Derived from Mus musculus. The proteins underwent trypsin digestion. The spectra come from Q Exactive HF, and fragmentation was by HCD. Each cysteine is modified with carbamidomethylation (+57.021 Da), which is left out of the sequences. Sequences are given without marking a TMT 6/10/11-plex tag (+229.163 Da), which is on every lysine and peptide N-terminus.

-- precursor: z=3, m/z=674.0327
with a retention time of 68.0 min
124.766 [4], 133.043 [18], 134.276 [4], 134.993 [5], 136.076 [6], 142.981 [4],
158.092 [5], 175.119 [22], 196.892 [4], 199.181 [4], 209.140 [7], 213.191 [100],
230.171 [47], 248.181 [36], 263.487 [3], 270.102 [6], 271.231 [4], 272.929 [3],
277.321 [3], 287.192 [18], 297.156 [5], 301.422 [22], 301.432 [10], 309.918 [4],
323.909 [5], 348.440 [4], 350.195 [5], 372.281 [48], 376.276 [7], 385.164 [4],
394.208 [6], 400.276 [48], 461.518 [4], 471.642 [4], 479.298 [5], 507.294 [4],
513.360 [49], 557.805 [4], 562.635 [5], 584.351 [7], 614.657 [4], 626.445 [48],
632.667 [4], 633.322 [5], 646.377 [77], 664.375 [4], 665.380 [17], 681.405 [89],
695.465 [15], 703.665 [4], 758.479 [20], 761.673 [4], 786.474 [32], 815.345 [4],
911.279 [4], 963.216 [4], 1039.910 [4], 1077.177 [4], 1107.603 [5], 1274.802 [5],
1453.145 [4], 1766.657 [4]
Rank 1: GILLCHVDSDPPAQLR - 99%
Mods: only the fixed ones | Precursor mass error: -0.6 ppm | Bond coverage: 8 of 15 | Source protein: Sialoadhesin (Siglec1, Q62230) | Residues: 621-636 | Organism: Mus musculus | Precursor neutral mass: 2019.076 Da
Assigned peaks:
mz,ion
175.12,y_1
584.35,y_5
681.41,y_6
287.19,b_1
400.28,b_2
513.36,b_3
626.45,b_4
786.47,b_5
158.09,y_1-17
664.38,y_6-17
372.28,a_2
758.48,a_5
297.16,int. PAQ
394.21,int. PPAQ
507.29,int. PPAQL
133.04,immonium C(cam)
230.17,cleaved tag